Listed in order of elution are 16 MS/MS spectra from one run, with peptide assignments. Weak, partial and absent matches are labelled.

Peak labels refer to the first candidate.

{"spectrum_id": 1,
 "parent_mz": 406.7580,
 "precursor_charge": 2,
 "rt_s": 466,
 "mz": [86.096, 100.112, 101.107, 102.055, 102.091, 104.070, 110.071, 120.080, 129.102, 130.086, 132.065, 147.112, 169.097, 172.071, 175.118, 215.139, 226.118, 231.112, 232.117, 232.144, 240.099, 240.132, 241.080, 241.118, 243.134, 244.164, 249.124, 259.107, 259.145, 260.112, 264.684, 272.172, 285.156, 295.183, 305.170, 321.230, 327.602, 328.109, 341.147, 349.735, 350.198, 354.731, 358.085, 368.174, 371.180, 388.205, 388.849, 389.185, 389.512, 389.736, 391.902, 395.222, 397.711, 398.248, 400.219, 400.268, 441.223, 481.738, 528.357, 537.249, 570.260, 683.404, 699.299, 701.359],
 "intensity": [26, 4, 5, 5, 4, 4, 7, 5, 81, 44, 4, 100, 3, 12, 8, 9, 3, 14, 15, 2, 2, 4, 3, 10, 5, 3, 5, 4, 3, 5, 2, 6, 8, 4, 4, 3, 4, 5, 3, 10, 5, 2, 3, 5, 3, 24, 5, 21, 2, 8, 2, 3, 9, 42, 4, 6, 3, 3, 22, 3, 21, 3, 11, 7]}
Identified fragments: no assignments
Plausible peptides: no confident match

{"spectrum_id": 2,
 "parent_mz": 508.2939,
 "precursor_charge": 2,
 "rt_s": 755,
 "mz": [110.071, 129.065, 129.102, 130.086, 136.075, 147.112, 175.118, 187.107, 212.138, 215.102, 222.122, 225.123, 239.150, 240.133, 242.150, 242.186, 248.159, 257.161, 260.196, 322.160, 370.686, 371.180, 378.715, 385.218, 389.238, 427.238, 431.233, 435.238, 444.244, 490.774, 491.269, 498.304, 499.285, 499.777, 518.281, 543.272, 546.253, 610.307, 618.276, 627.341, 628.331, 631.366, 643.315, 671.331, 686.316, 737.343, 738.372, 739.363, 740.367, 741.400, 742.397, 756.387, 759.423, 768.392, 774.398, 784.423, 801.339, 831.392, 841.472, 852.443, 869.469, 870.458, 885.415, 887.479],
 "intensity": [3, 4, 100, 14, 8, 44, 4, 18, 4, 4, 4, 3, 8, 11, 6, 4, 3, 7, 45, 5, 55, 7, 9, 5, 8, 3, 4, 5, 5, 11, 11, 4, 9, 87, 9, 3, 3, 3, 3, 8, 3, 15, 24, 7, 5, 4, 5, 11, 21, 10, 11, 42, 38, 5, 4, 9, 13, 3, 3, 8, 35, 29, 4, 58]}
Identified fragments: [(147.11, "y1 +K"), (260.20, "y2 +L"), (389.24, "y3 +E"), (518.28, "y4 +E"), (631.37, "y5 +L"), (759.42, "y6 +Q"), (887.48, "y7 +Q"), (444.24, "y7²⁺"), (257.16, "b2 +KQ"), (385.22, "b3 +Q"), (498.30, "b4 +L"), (627.34, "b5 +E"), (756.39, "b6 +E"), (869.47, "b7 +L"), (435.24, "b7²⁺"), (129.10, "y1-H2O"), (130.09, "y1-NH3"), (242.19, "y2-H2O"), (742.40, "y6-NH3"), (870.46, "y7-NH3"), (239.15, "b2-H2O"), (240.13, "b2-NH3"), (738.37, "b6-H2O"), (739.36, "b6-NH3"), (852.44, "b7-NH3"), (841.47, "a7"), (499.29, "prec-H2O²⁺"), (499.78, "prec-NH3²⁺"), (242.15, "internal QL")]
Plausible peptides:
* KQQLEELK [95%]
* KQQIEELK [5%]
Mass alone cannot separate the I and L versions.
Calculated mass: 1014.5710 Da

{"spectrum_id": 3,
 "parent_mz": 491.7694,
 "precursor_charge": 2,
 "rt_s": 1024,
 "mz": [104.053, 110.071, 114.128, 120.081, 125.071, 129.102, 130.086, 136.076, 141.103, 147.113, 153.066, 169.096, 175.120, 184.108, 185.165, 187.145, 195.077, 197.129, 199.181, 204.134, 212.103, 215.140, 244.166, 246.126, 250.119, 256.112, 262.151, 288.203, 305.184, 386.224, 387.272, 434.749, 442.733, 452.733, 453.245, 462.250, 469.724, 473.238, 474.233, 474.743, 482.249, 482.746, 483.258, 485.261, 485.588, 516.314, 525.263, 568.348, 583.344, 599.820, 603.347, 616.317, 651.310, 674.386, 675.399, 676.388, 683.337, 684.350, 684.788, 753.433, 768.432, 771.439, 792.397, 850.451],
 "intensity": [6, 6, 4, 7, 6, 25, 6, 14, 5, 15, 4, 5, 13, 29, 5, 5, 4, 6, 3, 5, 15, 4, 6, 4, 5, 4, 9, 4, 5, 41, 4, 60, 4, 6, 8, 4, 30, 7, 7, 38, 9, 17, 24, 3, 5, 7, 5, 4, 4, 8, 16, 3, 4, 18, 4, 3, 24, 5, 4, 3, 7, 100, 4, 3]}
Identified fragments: no assignments
Plausible peptides: unidentified

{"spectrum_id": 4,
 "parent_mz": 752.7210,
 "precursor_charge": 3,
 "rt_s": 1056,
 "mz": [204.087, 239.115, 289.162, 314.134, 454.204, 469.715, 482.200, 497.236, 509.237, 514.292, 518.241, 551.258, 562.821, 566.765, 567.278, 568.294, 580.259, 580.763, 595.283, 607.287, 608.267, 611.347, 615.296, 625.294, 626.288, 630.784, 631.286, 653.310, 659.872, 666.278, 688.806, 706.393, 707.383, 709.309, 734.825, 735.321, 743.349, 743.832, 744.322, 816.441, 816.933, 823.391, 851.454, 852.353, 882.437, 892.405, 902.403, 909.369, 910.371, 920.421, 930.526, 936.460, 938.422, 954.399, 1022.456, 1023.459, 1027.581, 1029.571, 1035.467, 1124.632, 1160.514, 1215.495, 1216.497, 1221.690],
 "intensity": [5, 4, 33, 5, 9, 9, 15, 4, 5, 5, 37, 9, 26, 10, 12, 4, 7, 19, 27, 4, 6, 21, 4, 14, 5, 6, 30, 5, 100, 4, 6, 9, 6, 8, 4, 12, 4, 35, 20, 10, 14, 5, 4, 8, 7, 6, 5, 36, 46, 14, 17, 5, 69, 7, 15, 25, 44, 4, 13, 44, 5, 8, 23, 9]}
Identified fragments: [(930.53, "y8"), (1027.58, "y9 +P"), (514.29, "y9²⁺"), (1124.63, "y10 +P"), (562.82, "y10²⁺"), (1221.69, "y11 +P"), (611.35, "y11²⁺"), (659.87, "y12²⁺ +P"), (816.44, "y15²⁺ +PTD"), (497.24, "b4"), (625.29, "b5 +Q"), (823.39, "b7 +PT"), (938.42, "b8 +D"), (469.72, "b8²⁺"), (1035.47, "b9 +P"), (518.24, "b9²⁺"), (566.77, "b10²⁺ +P"), (615.30, "b11²⁺ +P"), (607.29, "b5-H2O"), (608.27, "b5-NH3"), (920.42, "b8-H2O"), (509.24, "b9-H2O²⁺"), (314.13, "internal PTD")]
Plausible peptides:
* (pyro)-QKEQQPTDPPPPPTNLKTEK [90%]
Calculated mass: 2255.1434 Da
Species: Mus musculus

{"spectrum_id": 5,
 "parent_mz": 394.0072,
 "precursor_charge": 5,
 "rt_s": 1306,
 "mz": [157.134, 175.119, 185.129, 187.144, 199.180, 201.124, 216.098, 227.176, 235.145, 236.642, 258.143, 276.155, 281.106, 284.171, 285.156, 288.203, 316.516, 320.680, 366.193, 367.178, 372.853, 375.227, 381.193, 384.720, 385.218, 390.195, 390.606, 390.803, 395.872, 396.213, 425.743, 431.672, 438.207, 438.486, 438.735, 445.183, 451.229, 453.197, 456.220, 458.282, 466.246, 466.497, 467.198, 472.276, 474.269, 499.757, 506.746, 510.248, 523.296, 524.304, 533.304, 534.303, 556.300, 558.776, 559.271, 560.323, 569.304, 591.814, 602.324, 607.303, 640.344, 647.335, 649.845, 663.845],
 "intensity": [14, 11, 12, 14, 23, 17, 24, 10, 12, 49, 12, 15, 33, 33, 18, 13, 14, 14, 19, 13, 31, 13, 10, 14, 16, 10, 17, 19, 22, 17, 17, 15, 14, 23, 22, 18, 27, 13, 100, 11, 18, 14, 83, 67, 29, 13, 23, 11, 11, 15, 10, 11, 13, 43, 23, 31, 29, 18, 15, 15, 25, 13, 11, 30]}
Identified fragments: [(284.17, "y2 +HK"), (456.22, "y4 +GD"), (569.30, "y5 +I"), (285.16, "y5²⁺"), (640.34, "y6 +A"), (425.74, "y8²⁺ +PL"), (474.27, "y9²⁺ +P"), (316.52, "y9³⁺"), (216.10, "b2 +SQ"), (510.25, "b9²⁺"), (558.78, "b10²⁺ +P"), (372.85, "b10³⁺"), (607.30, "b11²⁺ +P"), (663.85, "b12²⁺ +L"), (438.21, "y4-H2O"), (390.61, "prec-NH3⁵⁺"), (390.80, "prec-NH3⁵⁺ isotope")]
Plausible peptides:
* SQLSHLSHEPPLAIGDHK [90%]
Calculated mass: 1965.0068 Da
Species: Mus musculus

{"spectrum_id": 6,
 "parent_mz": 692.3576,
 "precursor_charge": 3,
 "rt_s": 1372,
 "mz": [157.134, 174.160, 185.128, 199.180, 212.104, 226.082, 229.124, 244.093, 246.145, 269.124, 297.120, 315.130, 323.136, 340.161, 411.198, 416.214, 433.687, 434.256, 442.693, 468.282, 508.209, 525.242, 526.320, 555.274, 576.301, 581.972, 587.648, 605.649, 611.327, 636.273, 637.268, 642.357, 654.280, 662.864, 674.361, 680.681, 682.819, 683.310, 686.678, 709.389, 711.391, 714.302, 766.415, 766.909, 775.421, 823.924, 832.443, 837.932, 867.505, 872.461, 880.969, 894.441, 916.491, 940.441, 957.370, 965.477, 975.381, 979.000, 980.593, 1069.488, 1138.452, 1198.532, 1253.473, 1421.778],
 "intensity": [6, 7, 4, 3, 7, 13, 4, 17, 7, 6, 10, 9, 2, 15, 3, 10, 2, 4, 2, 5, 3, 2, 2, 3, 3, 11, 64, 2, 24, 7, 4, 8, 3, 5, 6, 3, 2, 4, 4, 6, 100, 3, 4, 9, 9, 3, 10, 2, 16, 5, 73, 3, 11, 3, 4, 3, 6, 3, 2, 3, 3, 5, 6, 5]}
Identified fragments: [(642.36, "y6"), (867.51, "y8 +PK"), (434.26, "y8²⁺"), (980.59, "y9 +L"), (526.32, "y10²⁺ +A"), (662.86, "y13²⁺ +GSE"), (1421.78, "y14 +P"), (711.39, "y14²⁺"), (775.42, "y15²⁺ +Q"), (832.44, "y16²⁺ +N"), (880.97, "y17²⁺ +P"), (587.65, "y17³⁺"), (916.49, "y18²⁺ +A"), (611.33, "y18³⁺"), (244.09, "b2 +EN"), (315.13, "b3 +A"), (654.28, "b6 +PNQ"), (766.42, "y15-H2O²⁺"), (766.91, "y15-NH3²⁺"), (823.92, "y16-NH3²⁺"), (872.46, "y17-NH3²⁺"), (226.08, "b2-H2O"), (297.12, "b3-H2O"), (636.27, "b6-H2O"), (686.68, "prec-NH3³⁺"), (157.13, "internal AL-CO"), (185.13, "internal AL"), (212.10, "internal PN"), (340.16, "internal PNQ"), (411.20, "internal APNQ"), (555.27, "internal PGSEAL")]
Plausible peptides:
* ENAPNQPGSEALPKPLAGER [99%]
Calculated mass: 2074.0443 Da
Species: Mus musculus

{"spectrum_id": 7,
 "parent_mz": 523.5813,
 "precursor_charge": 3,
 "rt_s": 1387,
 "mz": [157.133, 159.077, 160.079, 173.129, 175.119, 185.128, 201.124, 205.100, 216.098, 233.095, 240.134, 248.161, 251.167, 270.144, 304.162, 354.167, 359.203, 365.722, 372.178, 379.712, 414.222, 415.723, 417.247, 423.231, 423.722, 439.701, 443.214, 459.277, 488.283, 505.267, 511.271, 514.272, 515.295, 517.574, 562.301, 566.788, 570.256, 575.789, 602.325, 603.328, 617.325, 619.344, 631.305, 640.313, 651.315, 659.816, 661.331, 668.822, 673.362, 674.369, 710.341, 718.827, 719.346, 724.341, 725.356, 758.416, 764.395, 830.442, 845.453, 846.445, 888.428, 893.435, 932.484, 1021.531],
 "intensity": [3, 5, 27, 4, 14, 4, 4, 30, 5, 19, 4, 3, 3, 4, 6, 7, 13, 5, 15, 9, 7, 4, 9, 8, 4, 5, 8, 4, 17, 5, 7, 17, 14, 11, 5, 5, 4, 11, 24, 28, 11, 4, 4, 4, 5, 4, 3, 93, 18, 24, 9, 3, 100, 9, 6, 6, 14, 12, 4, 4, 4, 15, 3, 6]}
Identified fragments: [(175.12, "y1 +R"), (304.16, "y2 +E"), (417.25, "y3 +I"), (488.28, "y4 +A"), (617.33, "y5 +E"), (764.40, "y6 +F"), (893.44, "y7 +E"), (1021.53, "y8 +K"), (511.27, "y8²⁺"), (575.79, "y9²⁺ +E"), (640.31, "y10²⁺ +E"), (668.82, "y11²⁺ +G"), (719.35, "y12²⁺ +T"), (233.10, "b2 +MT"), (566.79, "y9-H2O²⁺"), (631.31, "y10-H2O²⁺"), (659.82, "y11-H2O²⁺"), (710.34, "y12-H2O²⁺"), (205.10, "a2"), (517.57, "prec-H2O³⁺"), (157.13, "internal AI-CO"), (159.08, "internal TG"), (185.13, "internal AI"), (443.21, "internal EAIE")]
Plausible peptides:
* MTGEEKEFEAIER [99%]
Calculated mass: 1567.7188 Da
Species: Mus musculus

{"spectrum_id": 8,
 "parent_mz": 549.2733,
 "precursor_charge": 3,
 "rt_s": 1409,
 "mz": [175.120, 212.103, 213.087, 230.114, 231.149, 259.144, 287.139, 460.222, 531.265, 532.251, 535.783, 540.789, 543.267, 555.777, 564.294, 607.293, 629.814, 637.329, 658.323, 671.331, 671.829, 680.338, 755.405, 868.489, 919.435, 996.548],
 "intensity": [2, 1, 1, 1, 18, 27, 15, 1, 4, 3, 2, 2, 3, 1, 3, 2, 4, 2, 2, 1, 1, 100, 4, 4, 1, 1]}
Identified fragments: [(175.12, "y1 +R"), (629.81, "y11²⁺"), (680.34, "y12²⁺ +T"), (230.11, "b3 +GTA"), (287.14, "b4 +G"), (543.27, "b12²⁺"), (671.33, "y12-H2O²⁺"), (671.83, "y12-NH3²⁺"), (212.10, "b3-H2O")]
Plausible peptides:
* GTAGTAGVQGREDRDR [90%]
Calculated mass: 1644.7928 Da
Species: Mus musculus

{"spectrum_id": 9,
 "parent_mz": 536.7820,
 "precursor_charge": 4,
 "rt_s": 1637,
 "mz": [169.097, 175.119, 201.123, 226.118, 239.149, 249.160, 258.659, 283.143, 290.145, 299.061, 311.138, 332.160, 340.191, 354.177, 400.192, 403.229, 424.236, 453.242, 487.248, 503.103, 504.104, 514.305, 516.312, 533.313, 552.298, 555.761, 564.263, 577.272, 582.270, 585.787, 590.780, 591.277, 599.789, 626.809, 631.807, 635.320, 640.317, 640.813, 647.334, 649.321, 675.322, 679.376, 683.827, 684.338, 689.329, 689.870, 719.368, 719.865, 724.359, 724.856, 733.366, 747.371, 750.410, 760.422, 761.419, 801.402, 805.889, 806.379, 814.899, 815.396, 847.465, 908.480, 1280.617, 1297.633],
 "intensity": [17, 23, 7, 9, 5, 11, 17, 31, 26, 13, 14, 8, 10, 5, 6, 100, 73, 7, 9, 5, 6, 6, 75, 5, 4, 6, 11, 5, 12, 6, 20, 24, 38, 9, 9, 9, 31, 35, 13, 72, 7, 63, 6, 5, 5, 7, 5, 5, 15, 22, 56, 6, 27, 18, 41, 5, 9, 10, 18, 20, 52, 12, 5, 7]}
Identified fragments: [(175.12, "y1 +R"), (290.15, "y2 +D"), (403.23, "y3 +L"), (516.31, "y4 +L"), (258.66, "y4²⁺"), (679.38, "y5 +Y"), (340.19, "y5²⁺"), (750.41, "y6 +A"), (847.47, "y7 +P"), (424.24, "y7²⁺"), (564.26, "b10²⁺"), (599.79, "b11²⁺ +A"), (400.19, "b11³⁺"), (1297.63, "b12 +V"), (649.32, "b12²⁺"), (733.37, "b14²⁺ +PA"), (814.90, "b15²⁺ +Y"), (239.15, "b2-H2O"), (354.18, "b3-H2O"), (555.76, "b10-NH3²⁺"), (590.78, "b11-H2O²⁺"), (591.28, "b11-NH3²⁺"), (1280.62, "b12-NH3"), (640.32, "b12-H2O²⁺"), (640.81, "b12-NH3²⁺"), (689.33, "b13-NH3²⁺"), (724.36, "b14-H2O²⁺"), (724.86, "b14-NH3²⁺"), (805.89, "b15-H2O²⁺"), (806.38, "b15-NH3²⁺"), (169.10, "internal PA"), (226.12, "internal PQ"), (332.16, "internal PAY"), (453.24, "internal PQGAV"), (815.40, "b15²⁺ isotope")]
Plausible peptides:
* QKDDEKTPQGAVPAYLLDR [99%]
Calculated mass: 2143.0909 Da
Species: Mus musculus

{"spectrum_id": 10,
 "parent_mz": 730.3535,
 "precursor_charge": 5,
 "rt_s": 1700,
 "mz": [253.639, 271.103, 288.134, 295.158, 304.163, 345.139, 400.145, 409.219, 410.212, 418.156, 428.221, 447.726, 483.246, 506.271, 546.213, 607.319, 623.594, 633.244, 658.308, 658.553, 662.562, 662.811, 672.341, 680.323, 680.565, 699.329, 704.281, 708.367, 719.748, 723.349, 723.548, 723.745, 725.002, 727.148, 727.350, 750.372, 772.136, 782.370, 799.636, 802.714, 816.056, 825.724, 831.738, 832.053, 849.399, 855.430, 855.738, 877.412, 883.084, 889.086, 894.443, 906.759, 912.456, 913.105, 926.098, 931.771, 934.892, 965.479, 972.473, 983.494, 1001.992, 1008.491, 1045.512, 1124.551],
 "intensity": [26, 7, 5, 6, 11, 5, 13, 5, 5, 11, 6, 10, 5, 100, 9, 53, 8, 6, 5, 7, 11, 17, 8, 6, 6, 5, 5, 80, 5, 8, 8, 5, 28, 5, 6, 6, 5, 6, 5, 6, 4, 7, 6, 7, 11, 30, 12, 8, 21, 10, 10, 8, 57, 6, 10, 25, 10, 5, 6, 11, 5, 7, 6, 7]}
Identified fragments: [(409.22, "y3 +SFR"), (506.27, "y4 +P"), (253.64, "y4²⁺"), (607.32, "y5 +T"), (304.16, "y5²⁺"), (708.37, "y6 +T"), (855.43, "y7 +F"), (428.22, "y7²⁺"), (912.46, "y8 +G"), (983.49, "y9 +A"), (418.16, "b4"), (546.21, "b5 +Q"), (633.24, "b6 +S"), (704.28, "b7 +A"), (802.71, "b24³⁺"), (889.09, "b27³⁺ +SAT"), (931.77, "b29³⁺ +AG"), (295.16, "y5-H2O²⁺"), (894.44, "y8-H2O"), (447.73, "y8-H2O²⁺"), (965.48, "y9-H2O"), (483.25, "y9-H2O²⁺"), (271.10, "b3-H2O"), (400.15, "b4-H2O"), (345.14, "internal SEQ")]
Plausible peptides:
* NSSEQSASGPATGGHHQPLHQSPLSATAGFTTPSFR [90%]
Calculated mass: 3646.7149 Da
Species: Mus musculus

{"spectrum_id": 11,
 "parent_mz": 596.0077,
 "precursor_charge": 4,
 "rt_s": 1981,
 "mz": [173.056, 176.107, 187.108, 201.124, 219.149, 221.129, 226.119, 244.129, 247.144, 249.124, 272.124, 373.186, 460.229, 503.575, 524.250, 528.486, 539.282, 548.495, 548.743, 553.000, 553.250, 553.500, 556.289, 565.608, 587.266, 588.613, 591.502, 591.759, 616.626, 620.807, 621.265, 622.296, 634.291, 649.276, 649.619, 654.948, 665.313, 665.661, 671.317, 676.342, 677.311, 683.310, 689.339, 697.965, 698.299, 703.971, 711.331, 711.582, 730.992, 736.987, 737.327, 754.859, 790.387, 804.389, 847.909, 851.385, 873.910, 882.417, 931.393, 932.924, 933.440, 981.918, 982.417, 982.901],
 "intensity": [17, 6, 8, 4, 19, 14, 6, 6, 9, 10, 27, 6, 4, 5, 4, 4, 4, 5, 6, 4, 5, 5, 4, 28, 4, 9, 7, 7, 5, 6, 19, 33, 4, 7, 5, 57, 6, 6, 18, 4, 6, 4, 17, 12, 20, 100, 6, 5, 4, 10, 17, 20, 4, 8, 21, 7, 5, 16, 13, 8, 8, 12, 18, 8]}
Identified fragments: no assignments
Plausible peptides: unknown

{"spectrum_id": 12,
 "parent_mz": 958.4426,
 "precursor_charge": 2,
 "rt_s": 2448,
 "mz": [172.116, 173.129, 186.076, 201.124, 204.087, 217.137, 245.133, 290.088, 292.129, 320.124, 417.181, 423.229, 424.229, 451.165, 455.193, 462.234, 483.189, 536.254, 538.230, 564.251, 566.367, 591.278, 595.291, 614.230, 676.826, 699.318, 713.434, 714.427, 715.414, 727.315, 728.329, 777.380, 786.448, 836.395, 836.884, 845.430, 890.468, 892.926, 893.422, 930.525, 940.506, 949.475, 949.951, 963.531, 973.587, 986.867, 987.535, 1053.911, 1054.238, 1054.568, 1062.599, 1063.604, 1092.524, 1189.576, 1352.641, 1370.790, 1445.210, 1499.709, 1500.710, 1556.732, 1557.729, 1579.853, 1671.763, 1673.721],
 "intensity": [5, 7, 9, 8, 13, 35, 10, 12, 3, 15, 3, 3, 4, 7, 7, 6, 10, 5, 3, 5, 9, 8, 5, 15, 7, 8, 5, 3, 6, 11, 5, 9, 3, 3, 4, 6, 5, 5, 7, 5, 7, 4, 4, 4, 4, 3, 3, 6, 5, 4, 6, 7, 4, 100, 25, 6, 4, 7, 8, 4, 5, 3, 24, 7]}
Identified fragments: no assignments
Plausible peptides: no confident match

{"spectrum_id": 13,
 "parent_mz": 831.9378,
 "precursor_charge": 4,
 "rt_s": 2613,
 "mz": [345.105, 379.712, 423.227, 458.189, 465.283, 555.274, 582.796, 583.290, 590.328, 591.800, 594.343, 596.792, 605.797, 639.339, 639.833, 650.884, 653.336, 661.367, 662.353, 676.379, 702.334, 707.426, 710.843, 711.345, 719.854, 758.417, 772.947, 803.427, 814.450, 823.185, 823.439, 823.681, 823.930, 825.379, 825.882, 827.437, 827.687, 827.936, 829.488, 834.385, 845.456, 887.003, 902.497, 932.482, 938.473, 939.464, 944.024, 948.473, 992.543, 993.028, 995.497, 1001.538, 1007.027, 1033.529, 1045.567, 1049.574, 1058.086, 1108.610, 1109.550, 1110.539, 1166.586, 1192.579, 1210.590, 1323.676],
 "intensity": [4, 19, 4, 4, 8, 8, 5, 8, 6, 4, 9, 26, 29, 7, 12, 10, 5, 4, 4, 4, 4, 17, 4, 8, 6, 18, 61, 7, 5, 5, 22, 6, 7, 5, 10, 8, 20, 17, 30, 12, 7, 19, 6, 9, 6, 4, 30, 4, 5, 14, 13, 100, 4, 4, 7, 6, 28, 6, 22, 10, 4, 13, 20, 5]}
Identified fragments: no assignments
Plausible peptides: not identified

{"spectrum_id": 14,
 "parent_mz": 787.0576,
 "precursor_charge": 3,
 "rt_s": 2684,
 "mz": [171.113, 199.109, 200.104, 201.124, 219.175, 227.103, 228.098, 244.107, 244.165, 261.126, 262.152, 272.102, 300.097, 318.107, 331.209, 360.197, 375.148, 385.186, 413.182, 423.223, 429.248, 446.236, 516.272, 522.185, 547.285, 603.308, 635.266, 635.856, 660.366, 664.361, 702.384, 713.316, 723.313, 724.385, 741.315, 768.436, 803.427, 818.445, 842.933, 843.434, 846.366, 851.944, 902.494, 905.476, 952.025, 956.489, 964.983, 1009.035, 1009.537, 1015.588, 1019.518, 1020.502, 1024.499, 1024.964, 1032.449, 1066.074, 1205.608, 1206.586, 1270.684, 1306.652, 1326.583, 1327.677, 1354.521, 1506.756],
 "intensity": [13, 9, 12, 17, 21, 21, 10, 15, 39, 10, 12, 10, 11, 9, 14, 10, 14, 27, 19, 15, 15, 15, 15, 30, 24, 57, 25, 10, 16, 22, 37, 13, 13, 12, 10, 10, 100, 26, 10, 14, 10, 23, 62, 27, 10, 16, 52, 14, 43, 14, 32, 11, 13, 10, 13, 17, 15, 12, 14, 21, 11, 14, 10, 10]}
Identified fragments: no assignments
Plausible peptides: unidentified

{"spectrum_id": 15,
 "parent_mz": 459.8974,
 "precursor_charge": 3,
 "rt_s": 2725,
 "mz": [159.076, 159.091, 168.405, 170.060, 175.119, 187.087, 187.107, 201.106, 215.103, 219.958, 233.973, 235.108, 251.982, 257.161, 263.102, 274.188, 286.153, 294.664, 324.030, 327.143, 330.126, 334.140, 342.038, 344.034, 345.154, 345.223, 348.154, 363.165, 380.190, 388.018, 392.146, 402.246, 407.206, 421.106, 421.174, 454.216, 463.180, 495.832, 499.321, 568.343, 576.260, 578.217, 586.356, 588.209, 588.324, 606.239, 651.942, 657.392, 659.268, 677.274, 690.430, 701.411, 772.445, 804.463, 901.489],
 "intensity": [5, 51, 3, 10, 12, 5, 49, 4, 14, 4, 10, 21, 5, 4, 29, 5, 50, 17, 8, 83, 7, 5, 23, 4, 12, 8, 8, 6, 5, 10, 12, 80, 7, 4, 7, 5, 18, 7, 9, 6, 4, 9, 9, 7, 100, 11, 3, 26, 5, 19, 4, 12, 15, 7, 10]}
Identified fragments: [(175.12, "y1 +R"), (274.19, "y2 +V"), (345.22, "y3 +A"), (402.25, "y4 +G"), (588.32, "y5 +W"), (294.66, "y5²⁺"), (701.41, "y6 +I"), (772.45, "y7 +A"), (901.49, "y8 +E"), (215.10, "b2 +DV"), (330.13, "b3 +D"), (606.24, "b5 +FE"), (677.27, "b6 +A"), (257.16, "y2-NH3"), (286.15, "y5-NH3²⁺"), (659.27, "b6-H2O"), (187.11, "a2"), (454.22, "prec-NH3³⁺"), (235.11, "internal DF-CO"), (263.10, "internal DF"), (348.15, "internal FEA"), (392.15, "internal DFE"), (463.18, "internal DFEA"), (159.09, "imm. W")]
Plausible peptides:
* DVDFEAIWGAVR [99%]
Calculated mass: 1376.6725 Da
Species: Mus musculus

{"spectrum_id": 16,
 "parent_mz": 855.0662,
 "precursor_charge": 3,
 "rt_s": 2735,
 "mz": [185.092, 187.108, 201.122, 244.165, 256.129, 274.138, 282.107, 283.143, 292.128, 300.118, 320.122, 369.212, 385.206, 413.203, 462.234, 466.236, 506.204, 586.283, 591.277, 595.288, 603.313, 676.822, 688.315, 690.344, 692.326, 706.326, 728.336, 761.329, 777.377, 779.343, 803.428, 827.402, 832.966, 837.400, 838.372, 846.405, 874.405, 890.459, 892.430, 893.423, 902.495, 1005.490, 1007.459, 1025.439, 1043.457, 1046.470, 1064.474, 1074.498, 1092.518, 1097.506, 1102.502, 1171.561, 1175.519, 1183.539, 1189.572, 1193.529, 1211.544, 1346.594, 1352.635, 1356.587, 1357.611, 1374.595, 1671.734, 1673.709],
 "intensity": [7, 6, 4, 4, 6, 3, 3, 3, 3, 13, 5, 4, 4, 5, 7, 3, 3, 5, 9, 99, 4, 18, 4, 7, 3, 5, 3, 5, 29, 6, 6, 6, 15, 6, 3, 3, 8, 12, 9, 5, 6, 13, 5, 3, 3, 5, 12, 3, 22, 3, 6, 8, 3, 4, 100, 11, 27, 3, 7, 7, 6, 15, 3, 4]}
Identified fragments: no assignments
Plausible peptides: unassigned

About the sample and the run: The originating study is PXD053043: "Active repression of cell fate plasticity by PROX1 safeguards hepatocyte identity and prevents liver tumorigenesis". Taxonomy: Mus musculus. The study asks whether lineage-specific repressors such as PROX1 actively suppress alternative cell fates to safeguard hepatocyte identity and prevent liver cancer. For the proteomics part, PROX1 was immunoprecipitated from nuclear lysates of mouse liver and hippocampus, with control IgG pull-downs, to identify PROX1 interaction partners. Experimental condition: strain: C57BL/6N; extract: nuclear lysate immunoprecipitation. The peptides result from digestion with trypsin. Mass spectrometer Orbitrap Exploris 480, fragmentation HCD.